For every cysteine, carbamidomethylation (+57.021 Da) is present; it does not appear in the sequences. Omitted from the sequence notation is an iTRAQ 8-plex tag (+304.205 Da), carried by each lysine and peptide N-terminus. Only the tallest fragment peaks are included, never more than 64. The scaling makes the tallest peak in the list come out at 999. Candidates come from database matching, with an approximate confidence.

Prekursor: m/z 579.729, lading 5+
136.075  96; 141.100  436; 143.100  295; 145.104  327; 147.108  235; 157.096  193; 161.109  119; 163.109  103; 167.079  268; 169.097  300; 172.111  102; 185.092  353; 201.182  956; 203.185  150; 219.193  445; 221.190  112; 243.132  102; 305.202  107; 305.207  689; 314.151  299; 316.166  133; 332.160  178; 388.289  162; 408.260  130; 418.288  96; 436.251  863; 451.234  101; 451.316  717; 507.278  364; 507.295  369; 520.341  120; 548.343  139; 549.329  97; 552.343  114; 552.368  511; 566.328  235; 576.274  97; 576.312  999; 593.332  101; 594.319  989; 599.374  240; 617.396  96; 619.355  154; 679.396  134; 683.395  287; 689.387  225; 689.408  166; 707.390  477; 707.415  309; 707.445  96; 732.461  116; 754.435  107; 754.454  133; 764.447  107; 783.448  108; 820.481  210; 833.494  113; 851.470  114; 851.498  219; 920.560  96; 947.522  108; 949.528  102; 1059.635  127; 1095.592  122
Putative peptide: MASILEPSKPSFFPAMTK - very high, 99%
Modified residues: only the fixed ones; Monoisotopic mass: 2893.6214 Da; Intensity explained: 54%; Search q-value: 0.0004; Observed mass: 2893.609 Da; Order taken from the database: P7-K9, P10-F13
Identified fragments:
451.316 y1
552.368 y2
683.395 y3
754.435 y4
851.498 y5
436.251 b1
507.295 b2
594.319 b3
707.415 b4
820.481 b5
949.528 b6
783.448 b9²⁺
833.494 y5-H2O
576.312 b3-H2O
689.387 b4-H2O
408.260 a1
566.328 a3
141.100 internal PA-CO
157.096 internal PS-CO
167.079 internal PS-H2O
169.097 internal PA
185.092 internal PS
243.132 internal LE
316.166 internal FPA
332.160 internal PSF
520.341 internal SK
576.274 internal PSFFP

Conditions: Sample organism: Arachis hypogaea. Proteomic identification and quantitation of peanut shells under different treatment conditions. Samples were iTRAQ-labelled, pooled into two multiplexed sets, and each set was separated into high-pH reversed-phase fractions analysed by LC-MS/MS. Sample conditions: run type: fraction series; material: shell; extract: high-pH reversed-phase peptide fraction; itraq channels: mixed treatment conditions. Proteolysis: trypsin. MS/MS acquired on TripleTOF 5600.